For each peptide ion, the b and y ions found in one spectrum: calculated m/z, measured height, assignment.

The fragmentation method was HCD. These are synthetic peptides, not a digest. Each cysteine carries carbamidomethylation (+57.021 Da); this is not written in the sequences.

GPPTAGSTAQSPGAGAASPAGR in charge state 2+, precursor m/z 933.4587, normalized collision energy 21
- 155.08/9 "b2"
- 175.12/5 "y1"
- 232.14/6 "y2"
- 353.18/8 "b4"
- 400.23/42 "y4"
- 424.22/18 "b5"
- 481.24/10 "b6"
- 487.26/24 "y5"
- 558.30/9 "y6"
- 568.27/11 "b7"
- 629.34/5 "y7"
- 669.32/12 "b8"
- 686.36/16 "y8"
- 740.36/17 "b9"
- 757.37/9 "y18++"
- 757.40/9 "y9"
- 856.42/23 "y20++"
- 868.42/40 "b10"
- 904.95/6 "y21++"
- 911.47/100 "y11"
- 955.45/54 "b11"
- 998.50/60 "y12"
- 1109.52/4 "b13"
- 1126.56/27 "y13"
- 1180.56/11 "b14"
- 1197.60/21 "y14"
- 1298.64/15 "y15"
- 1308.62/9 "b16"
- 1379.66/16 "b17"
- 1385.68/8 "y16"
- 1442.70/25 "y17"
- 1466.69/19 "b18"
- 1513.74/7 "y18"
- 1614.78/3 "y19"
- 1634.78/3 "b20"

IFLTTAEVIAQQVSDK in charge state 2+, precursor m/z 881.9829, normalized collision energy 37
- 147.11/27 "y1"
- 261.16/100 "b2"
- 349.17/24 "y3"
- 448.24/18 "y4"
- 576.30/21 "y5"
- 704.36/20 "y6"
- 775.39/43 "y7"
- 888.48/18 "y8"
- 987.55/19 "y9"
- 1187.63/14 "y11"
- 1187.67/14 "b11"

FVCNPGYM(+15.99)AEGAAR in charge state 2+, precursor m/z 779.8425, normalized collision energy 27
- 175.12/4 "y1"
- 246.16/4 "y2"
- 247.14/18 "b2"
- 317.19/1 "y3"
- 374.21/11 "y4"
- 407.17/24 "b3"
- 503.26/5 "y5"
- 519.74/60 "y10++"
- 521.22/13 "b4"
- 574.29/11 "y6"
- 576.76/7 "y11++"
- 618.27/1 "b5"
- 656.77/24 "y12++"
- 675.29/2 "b6"
- 706.31/3 "y13++"
- 721.33/16 "y7"
- 838.36/2 "b7"
- 884.39/9 "y8"
- 941.41/15 "y9"
- 985.39/1 "b8"
- 1038.47/100 "y10"
- 1056.43/1 "b9"
- 1152.51/24 "y11"
- 1185.47/1 "b10"
- 1312.54/13 "y12"
- 1313.53/5 "b12"
- 1411.61/1 "y13"

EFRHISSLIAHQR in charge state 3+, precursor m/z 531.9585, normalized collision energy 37
- 175.12/100 "y1"
- 220.62/15 "y3++"
- 256.14/9 "y4++"
- 285.64/9 "b4++"
- 303.18/29 "y2"
- 312.68/8 "y5++"
- 342.18/12 "b5++"
- 385.70/18 "b6++"
- 429.22/13 "b7++"
- 433.22/18 "b3"
- 440.24/41 "y3"
- 511.27/98 "y4"
- 570.28/48 "b4"
- 624.36/65 "y5"
- 683.36/11 "b5"
- 737.44/17 "y6"
- 824.47/24 "y7"
- 857.43/22 "b7"
- 970.51/14 "b8"

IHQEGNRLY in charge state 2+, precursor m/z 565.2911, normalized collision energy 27
- 182.08/2 "y1"
- 251.15/60 "b2"
- 295.17/1 "y2"
- 379.21/14 "b3"
- 418.21/7 "b7++"
- 440.22/1 "y7++"
- 451.27/1 "y3"
- 474.75/12 "b8++"
- 508.25/4 "b4"
- 508.75/100 "y8++"
- 622.33/11 "y5"
- 679.32/1 "b6"
- 751.37/23 "y6"
- 835.42/1 "b7"
- 879.43/88 "y7"
- 1016.49/2 "y8"

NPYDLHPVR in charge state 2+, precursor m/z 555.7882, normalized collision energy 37
- 175.12/52 "y1"
- 212.10/3 "b2"
- 254.65/10 "y4++"
- 274.19/2 "y2"
- 368.71/3 "y6++"
- 371.24/100 "y3"
- 375.17/4 "b3"
- 450.24/7 "y7++"
- 490.19/3 "b4"
- 498.77/14 "y8++"
- 508.30/45 "y4"
- 621.38/55 "y5"
- 736.41/80 "y6"
- 899.47/41 "y7"
- 996.53/4 "y8"

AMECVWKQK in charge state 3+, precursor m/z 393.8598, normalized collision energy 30
- 147.11/55 "y1"
- 203.08/22 "b2"
- 275.17/42 "y2"
- 344.71/5 "y5++"
- 403.27/63 "y3"
- 424.73/46 "y6++"
- 489.25/36 "y7++"
- 554.77/33 "y8++"
- 589.35/100 "y4"
- 848.44/45 "y6"
- 977.49/24 "y7"

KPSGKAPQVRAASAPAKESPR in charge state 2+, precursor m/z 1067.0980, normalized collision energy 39
- 175.12/37 "y1"
- 226.15/20 "b2"
- 272.17/41 "y2"
- 313.19/8 "b3"
- 359.20/100 "y3"
- 370.21/62 "b4"
- 488.25/12 "y4"
- 498.30/36 "b5"
- 569.34/44 "b6"
- 675.39/9 "b14++"
- 759.43/9 "b16++"
- 782.93/34 "y15++"
- 784.43/42 "y7"
- 818.45/20 "y16++"
- 823.48/23 "b17++"
- 855.47/15 "y8"
- 882.50/12 "y17++"
- 888.00/21 "b18++"
- 911.01/16 "y18++"
- 931.52/12 "b19++"
- 942.50/26 "y9"
- 954.52/9 "y19++"
- 980.04/12 "b20++"
- 1003.05/28 "y20++"
- 1013.54/29 "y10"
- 1084.57/52 "y11"
- 1349.76/11 "b14"
- 1517.85/12 "b16"
- 1774.99/17 "b18"